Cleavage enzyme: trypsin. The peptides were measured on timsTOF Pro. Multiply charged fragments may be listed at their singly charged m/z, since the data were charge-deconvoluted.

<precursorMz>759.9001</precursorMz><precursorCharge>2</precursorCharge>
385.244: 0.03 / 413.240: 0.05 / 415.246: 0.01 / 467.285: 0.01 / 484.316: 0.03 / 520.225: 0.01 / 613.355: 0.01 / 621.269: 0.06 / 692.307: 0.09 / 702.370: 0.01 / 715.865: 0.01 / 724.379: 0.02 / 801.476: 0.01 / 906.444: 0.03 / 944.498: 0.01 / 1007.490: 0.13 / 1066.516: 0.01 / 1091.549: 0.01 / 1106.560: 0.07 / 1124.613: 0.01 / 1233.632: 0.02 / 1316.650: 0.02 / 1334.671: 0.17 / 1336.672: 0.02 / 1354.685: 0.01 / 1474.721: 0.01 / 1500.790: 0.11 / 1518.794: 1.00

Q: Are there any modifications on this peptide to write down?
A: Yes, the following: hydroxyisobutyrylation on K7.

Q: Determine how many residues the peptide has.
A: 13 amino acid residues.

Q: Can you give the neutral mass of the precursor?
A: 1517.786 Da [(m/z − 1.00728) × 2].

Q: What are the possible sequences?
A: AIDLVTK(+86.04)ATEEDK 90%

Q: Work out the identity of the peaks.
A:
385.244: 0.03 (a4) / 413.240: 0.05 (b4) / 415.246: 0.01 (?) / 467.285: 0.01 (?) / 484.316: 0.03 (?) / 520.225: 0.01 (y4) / 613.355: 0.01 (b6) / 621.269: 0.06 (y5) / 692.307: 0.09 (y6) / 702.370: 0.01 (?) / 715.865: 0.01 (y12-NH3++) / 724.379: 0.02 (y12++) / 801.476: 0.01 (?) / 906.444: 0.03 (y7) / 944.498: 0.01 (?) / 1007.490: 0.13 (y8) / 1066.516: 0.01 (?) / 1091.549: 0.01 (?) / 1106.560: 0.07 (y9) / 1124.613: 0.01 (?) / 1233.632: 0.02 (?) / 1316.650: 0.02 (y11-H2O) / 1334.671: 0.17 (y11) / 1336.672: 0.02 (?) / 1354.685: 0.01 (b12-H2O) / 1474.721: 0.01 (?) / 1500.790: 0.11 (?) / 1518.794: 1.00 (p)

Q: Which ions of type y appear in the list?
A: y4, y5, y6, y7, y8, y9, y11 and y12.

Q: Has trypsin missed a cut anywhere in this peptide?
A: No missed cleavages.